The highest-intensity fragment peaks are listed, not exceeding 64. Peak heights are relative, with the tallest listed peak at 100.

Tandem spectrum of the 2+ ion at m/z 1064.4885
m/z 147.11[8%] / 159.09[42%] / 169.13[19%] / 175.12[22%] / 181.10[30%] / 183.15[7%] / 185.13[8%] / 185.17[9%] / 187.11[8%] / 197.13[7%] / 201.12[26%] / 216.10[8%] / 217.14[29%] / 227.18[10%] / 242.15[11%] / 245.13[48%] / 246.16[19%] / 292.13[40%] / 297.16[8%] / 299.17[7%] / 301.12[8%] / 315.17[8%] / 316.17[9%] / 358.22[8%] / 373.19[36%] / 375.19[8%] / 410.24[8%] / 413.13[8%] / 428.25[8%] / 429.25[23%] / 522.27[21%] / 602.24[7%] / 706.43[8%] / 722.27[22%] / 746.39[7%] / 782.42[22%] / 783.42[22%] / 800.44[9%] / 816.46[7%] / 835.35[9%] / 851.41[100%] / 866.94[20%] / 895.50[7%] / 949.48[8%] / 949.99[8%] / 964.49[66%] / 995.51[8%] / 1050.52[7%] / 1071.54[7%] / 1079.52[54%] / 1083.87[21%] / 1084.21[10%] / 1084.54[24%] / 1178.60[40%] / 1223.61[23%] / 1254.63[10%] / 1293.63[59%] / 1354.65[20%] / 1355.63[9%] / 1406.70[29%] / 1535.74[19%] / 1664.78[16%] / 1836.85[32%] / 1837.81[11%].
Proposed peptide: YQGDEELDVDLPTMFEAR, probability 99%
Formula: C92H138N22O34S
Explained intensity: 46%
Identified fragments: 175.12 is y1, 246.16 is y2, 292.13 is b2, 301.12 is int QGD, 375.19 is y3, 522.27 is y4, 722.27 is b6, 835.35 is b7, 851.41 is y7, 964.49 is y8, 1079.52 is y9, 1178.60 is y10, 1293.63 is y11, 1406.70 is y12, 1535.74 is y13, 1664.78 is y14, 1836.85 is y16

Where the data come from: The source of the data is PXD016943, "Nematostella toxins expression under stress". Species of origin: Nematostella vectensis. The sample: material: whole polyps (3 females pooled); strain: North Carolina population; treatment: control (20 °C, normal conditions). The digesting enzyme was trypsin. Acquisition details: instrument Q Exactive, fragmentation HCD.